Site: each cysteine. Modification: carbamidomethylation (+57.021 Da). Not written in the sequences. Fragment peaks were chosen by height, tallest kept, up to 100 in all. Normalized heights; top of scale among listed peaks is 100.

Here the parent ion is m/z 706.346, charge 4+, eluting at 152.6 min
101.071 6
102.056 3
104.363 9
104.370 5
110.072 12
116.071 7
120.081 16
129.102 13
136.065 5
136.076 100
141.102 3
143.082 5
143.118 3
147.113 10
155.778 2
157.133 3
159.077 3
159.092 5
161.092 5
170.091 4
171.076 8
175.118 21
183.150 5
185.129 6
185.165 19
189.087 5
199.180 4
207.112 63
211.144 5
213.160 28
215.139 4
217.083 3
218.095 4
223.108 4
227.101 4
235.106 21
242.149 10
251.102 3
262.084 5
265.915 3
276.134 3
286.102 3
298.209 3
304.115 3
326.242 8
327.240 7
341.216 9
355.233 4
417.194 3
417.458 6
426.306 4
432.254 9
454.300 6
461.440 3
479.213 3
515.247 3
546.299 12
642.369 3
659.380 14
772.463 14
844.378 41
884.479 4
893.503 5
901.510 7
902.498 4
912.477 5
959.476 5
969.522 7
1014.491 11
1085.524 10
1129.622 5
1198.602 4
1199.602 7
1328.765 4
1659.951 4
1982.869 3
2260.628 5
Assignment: AYSTDSNM[+15.9949]LGATHEAKDLELLNSGIR
Certainty: very likely, 90%
Not ruled out: none
Explained intensity: 50%
Cleavages seen: 9 of 25
Source protein: Argininosuccinate synthase (argG, Q7WKW7)
Protein positions: 190-215
Protein's organism: Bordetella bronchiseptica
Neutral mass: 2821.355 Da
Stretches of unproven order: A1-Y2, S3-L9, G10-K16, D17-L18, S23-I25
Interpreted peaks: 102.056 is imm E | 110.072 is imm H | 136.076 is imm Y | 161.092 is int ST-CO | 171.076 is int ST-H2O | 175.118 is y1 | 189.087 is int ST | 207.112 is a2 | 223.108 is int YS-CO | 235.106 is b2 | 242.149 is int LGA | 251.102 is int YS | 262.084 is int NM[+15.9949] | 286.102 is int STD-H2O | 304.115 is int STD | 341.216 is int LLN | 432.254 is y4 | 546.299 is y5 | 659.380 is y6 | 772.463 is y7 | 884.479 is y8-NH3 | 901.510 is y8 | 912.477 is y17++ | 1129.622 is y10
Likely also present: VLLAGLPEAEQDR/2 at m/z 705.88, with 213.160 is b2 | 326.242 is b3 | 454.300 is b5 | 844.378 is y7 | 1198.602 is y11

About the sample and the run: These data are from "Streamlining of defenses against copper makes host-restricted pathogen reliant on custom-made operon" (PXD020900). This sample is of Bordetella bronchiseptica origin. Conditions of this sample: material: cells; medium: Stainer-Scholte medium. The protease used was trypsin. Note that the instrument was Q Exactive.